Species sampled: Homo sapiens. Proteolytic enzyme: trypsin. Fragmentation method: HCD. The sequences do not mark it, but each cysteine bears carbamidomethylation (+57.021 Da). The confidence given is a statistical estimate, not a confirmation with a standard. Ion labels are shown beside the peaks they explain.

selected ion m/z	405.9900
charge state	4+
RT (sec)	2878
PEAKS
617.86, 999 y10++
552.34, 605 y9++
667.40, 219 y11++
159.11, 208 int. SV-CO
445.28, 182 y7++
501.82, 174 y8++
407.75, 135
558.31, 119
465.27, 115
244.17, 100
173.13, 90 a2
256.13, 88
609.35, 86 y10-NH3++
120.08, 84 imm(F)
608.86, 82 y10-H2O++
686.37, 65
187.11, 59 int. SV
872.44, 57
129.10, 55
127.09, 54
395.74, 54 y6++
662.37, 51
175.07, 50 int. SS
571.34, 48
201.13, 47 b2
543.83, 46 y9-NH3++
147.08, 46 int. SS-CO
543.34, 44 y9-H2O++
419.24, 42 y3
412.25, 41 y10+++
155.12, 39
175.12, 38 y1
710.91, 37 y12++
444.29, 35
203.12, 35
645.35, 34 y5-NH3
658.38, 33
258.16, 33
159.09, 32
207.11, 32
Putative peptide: LSSVMTIVKSRPFR
Match confidence: confident, 99%
Alternatives: none in contention
Elemental formula: C72H125N21O19S; Error: +7.9 ppm; Share of listed intensity explained: 74%; Protein: rRNA methyltransferase 3, mitochondrial (MRM3, Q9HC36); Species: Homo sapiens; Neutral mass: 1619.931 Da; Stretches of unproven order: L1-S2, K9-R11, P12-F13